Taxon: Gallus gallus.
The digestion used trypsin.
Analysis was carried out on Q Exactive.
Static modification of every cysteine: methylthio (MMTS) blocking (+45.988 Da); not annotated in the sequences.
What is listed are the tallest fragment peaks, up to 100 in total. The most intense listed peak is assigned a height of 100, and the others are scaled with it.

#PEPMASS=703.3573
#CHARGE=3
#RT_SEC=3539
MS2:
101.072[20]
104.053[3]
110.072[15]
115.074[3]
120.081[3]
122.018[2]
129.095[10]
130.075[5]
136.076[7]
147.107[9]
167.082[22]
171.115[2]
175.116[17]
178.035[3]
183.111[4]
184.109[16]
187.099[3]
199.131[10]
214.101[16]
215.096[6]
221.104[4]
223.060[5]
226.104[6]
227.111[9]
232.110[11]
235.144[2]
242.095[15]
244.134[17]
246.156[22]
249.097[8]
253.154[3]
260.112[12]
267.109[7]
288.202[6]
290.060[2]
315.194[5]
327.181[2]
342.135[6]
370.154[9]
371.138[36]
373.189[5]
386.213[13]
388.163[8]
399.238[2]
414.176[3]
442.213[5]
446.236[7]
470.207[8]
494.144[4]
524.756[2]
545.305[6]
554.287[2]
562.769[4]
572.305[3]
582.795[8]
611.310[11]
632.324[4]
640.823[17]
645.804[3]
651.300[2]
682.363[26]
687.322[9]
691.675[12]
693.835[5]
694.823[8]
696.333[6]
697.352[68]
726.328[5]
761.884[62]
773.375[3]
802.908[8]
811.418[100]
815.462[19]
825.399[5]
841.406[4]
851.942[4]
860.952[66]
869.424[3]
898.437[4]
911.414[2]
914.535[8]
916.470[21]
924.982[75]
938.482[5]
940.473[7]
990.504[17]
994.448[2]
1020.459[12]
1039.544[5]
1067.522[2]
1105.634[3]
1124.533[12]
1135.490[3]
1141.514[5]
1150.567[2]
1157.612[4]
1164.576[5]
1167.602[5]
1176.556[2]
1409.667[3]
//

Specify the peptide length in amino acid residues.
Peptide length = 18 residues.

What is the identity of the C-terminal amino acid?
Arginine, i.e. R.

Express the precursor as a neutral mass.
2107.050 Da. Working: subtract the proton mass 1.00728 from the m/z, then multiply by 3.

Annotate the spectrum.
246.156 y2
446.236 y4
545.305 y5
682.363 y6
898.437 y8
1124.533 y10
562.769 y10^2
640.823 y11^2
1409.667 y12
761.884 y13^2
811.418 y14^2
860.952 y15^2
924.982 y16^2
990.504 y17^2
388.163 b3
696.333 y12-H2O^2
802.908 y14-NH3^2
851.942 y15-H2O^2
916.470 y16-NH3^2
242.095 b2-H2O
370.154 b3-H2O
371.138 b3-NH3
470.207 b4-NH3
773.375 b13-H2O^2
101.072 a1
232.110 a2
697.352 precursor-H2O^3
399.238 internal-LER
104.053 immonium M
110.072 immonium H

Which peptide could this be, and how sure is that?
  QMQVVLERPETDHVAEAR	99%

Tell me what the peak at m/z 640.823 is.
You are looking at y11^2 at m/z 640.823, which corresponds to the last 11 residues (RPETDHVAEAR), charge 2+.